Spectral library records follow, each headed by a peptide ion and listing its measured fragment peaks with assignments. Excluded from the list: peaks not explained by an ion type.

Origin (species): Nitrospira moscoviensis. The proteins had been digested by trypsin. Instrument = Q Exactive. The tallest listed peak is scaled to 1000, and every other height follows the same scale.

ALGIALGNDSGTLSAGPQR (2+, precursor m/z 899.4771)
157.1322:220 <a2>, 175.1181:254 <y1>, 185.1271:490 <b2>
242.1481:872 <b3>, 327.2383:418 <a4>, 355.2318:303 <b4>
398.2744:262 <a5>, 426.2698:335 <b5>, 457.2521:219 <y4>
528.2864:242 <y5>, 615.3212:638 <y6>, 886.4787:317 <y9>
973.5032:411 <y10>, 1088.5226:286 <y11>, 1202.5703:408 <y12>
1242.5669:206 <y13-NH3>, 1259.5912:1000 <y13>, 1372.6744:278 <y14>
1373.6815:317 <y14 M+1>, 1443.7179:503 <y15>
ID confidence: 99%

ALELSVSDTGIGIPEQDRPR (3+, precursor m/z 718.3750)
157.1327:1000 <a2>, 159.0753:91 <int. TG>, 171.1127:82 <int. GI>
173.1278:100 <int. LS-CO>, 175.1183:349 <y1>, 185.1275:811 <b2>
201.1215:88 <int. LS>, 215.1370:260 <int. LE-CO>, 228.1351:138 <int. GIG>
243.1319:208 <int. LE>, 272.1684:106 <y2>, 314.1704:338 <b3>
428.2706:433 <y3>, 449.2306:88 <y7++>, 470.1878:124 <int. PEQD>
669.8563:797 <y12++>, 727.3649:125 <y13++>, 770.8822:573 <y14++>
820.4195:312 <y15++>, 863.9345:892 <y16++>, 880.4229:264 <y7-NH3>
897.4482:196 <y7>, 911.4626:87 <y17-H2O++>, 920.4756:382 <y17++>
976.4898:101 <y18-NH3++>, 984.9927:224 <y18++>, 985.4997:308 <y18++ M+1>
1050.5234:104 <y9-NH3>
ID confidence: 99%

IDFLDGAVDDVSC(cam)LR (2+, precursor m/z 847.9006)
120.0804:1000 <imm(F)>, 175.1169:168 <y1>, 229.1166:283 <b2>
263.1007:183 <int. DF>, 376.1839:409 <b3>, 634.3320:333 <y5>
749.3608:177 <y6>, 864.3879:375 <y7>, 963.4387:266 <y8>
1091.5070:426 <y10>, 1206.5289:489 <y11>
ID confidence: 99%